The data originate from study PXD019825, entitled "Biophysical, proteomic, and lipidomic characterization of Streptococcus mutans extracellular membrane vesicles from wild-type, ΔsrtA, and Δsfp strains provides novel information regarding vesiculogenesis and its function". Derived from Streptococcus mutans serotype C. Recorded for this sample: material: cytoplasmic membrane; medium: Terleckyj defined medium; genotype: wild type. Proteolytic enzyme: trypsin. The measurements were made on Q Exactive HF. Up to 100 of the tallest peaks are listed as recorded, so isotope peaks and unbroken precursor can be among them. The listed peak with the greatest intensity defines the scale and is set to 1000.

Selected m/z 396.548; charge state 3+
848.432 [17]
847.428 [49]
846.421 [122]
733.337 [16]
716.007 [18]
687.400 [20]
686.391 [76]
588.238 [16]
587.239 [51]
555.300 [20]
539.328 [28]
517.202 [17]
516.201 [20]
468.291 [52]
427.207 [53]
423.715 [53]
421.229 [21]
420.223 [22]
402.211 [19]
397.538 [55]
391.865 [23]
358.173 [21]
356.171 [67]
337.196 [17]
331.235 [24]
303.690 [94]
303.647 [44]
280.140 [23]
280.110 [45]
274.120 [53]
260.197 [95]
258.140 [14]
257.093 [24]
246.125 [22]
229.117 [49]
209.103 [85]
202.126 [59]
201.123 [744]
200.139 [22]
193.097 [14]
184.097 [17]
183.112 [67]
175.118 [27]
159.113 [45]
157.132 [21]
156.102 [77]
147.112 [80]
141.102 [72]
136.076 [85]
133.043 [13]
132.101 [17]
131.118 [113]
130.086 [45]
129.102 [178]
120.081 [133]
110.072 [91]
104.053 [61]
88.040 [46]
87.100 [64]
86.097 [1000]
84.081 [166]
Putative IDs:
#1 DIIC(+57.02)FAHAKI [confident, 99%]
Modifications: carbamidomethylation on C4
Elemental formula: C54H86N14O14S
Calculated monoisotopic mass: 1186.6169 Da
Cleavages seen: 8 of 9
From protein: ATP-grasp domain-containing protein (IGS65_001745, A0AAX1K3A0)
Organism: Streptococcus mutans
Observed mass: 1186.622 Da
Labelled peaks:
ion	m/z
L/I immonium	86.097
a2	201.123
K-NH3 immonium	84.081
F immonium	120.081
y7	846.421
y2	260.197
H immonium	110.072
int. AH	209.103
y6	686.391
int. FAH	356.171
L/I immonium isotope	87.100
a2 isotope	202.126
y7++	423.715
int. IC(+57.02)	274.120
int. FAHA	427.207
y4	468.291
y7 isotope	847.428
b2	229.117
a1	88.040
y5	539.328
y3	331.235
int. AHA	280.140
int. AK	200.139
int. IC(+57.02)-CO	246.125
y6 isotope	687.400
int. C(+57.02)FAH	516.201
y7 2nd isotope	848.432
y1	132.101
int. HAK	337.196
C(cam) immonium	133.043